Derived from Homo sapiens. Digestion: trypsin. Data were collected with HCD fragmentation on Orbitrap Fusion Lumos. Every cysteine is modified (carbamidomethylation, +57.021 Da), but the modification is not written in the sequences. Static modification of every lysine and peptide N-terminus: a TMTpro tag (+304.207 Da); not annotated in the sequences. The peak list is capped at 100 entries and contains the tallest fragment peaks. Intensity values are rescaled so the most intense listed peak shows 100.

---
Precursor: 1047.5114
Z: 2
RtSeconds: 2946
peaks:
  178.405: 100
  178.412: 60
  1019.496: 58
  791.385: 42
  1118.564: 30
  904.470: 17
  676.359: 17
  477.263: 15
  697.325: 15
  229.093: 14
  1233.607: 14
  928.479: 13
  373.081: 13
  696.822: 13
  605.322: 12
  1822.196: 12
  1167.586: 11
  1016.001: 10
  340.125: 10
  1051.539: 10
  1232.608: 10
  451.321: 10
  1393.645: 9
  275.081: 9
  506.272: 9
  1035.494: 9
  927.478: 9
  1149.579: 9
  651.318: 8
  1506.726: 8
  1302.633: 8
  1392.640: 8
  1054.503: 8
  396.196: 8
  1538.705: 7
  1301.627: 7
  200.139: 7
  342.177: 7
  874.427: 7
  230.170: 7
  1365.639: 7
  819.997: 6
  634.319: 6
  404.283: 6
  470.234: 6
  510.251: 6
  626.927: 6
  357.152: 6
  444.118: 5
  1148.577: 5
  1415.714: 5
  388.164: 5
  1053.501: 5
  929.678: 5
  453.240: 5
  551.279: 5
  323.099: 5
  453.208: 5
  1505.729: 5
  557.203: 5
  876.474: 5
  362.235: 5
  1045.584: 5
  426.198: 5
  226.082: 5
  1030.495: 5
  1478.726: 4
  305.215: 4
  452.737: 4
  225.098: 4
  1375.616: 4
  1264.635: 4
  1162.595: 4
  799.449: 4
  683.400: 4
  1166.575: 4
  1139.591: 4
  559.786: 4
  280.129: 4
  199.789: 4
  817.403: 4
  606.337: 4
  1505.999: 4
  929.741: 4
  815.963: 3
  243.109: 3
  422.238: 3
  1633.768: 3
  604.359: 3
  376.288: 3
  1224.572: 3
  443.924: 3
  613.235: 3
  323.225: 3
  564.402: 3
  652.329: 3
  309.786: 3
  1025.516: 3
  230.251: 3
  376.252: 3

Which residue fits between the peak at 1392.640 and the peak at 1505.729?
The difference is 113.089, which corresponds to leucine or isoleucine (L/I), residue mass 113.084.

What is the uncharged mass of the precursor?
2093.008 Da, obtained as 2 × (m/z − 1.00728).

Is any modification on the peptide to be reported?
No, none.

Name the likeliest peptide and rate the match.
GDQADLDVNCLQNNLT
ID confidence: almost certain, 99%

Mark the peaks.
[(305.22, "tag ion"), (342.18, "internal NNL"), (357.15, "internal QNN"), (362.24, "b_1"), (388.16, "internal NCL"), (470.23, "internal LQNN"), (477.26, "b_2"), (605.32, "b_3"), (676.36, "b_4"), (791.39, "b_5"), (876.47, "a_6"), (904.47, "b_6"), (1019.50, "b_7"), (1118.56, "b_8"), (1232.61, "b_9"), (1233.61, "b_9 13C"), (1375.62, "b_10-NH3"), (1392.64, "b_10"), (1393.65, "b_10 13C"), (1505.73, "b_11"), (1506.73, "b_11 13C"), (1633.77, "b_12")]